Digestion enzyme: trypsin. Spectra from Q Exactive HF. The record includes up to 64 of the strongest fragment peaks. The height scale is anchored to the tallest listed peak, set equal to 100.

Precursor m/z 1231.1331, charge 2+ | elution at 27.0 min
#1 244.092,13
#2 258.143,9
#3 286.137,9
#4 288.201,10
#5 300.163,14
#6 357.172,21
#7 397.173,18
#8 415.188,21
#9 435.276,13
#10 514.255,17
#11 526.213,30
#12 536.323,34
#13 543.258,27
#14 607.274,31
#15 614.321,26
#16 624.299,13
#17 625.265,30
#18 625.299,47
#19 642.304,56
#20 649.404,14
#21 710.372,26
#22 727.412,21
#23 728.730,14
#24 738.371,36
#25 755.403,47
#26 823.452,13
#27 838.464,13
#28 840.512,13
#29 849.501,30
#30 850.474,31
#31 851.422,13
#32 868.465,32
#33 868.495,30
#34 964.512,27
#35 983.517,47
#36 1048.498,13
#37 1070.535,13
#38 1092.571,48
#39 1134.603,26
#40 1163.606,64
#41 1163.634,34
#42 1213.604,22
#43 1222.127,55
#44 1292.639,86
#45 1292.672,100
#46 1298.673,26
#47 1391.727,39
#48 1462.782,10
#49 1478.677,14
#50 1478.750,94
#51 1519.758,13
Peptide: QDIGEVLIDSVEAQDEALTFIR
Confidence in the match: 99%
Close rivals: -
PTMs: none | Elemental formula: C107H173N27O39 | Explained intensity: 56% | Backbone bonds with an ion: 15 of 21 | Neutral mass: 2460.252 Da | Stretches of unproven order: Q1-D2, G4-V6, D15-A17, I21-R22
Peaks accounted for:
244.092: b2
288.201: y2
357.172: b3
397.173: b4-NH3
435.276: y3
526.213: b5-NH3
536.323: y4
624.299: b6-H2O
642.304: b6
649.404: y5
738.371: b7-NH3
755.403: b7
850.474: b8-H2O
868.465: b8
964.512: y8
983.517: b9
1070.535: b10
1092.571: y9
1163.606: y10
1222.127: prec-H2O^2+
1292.639: y11
1391.727: y12
1478.750: y13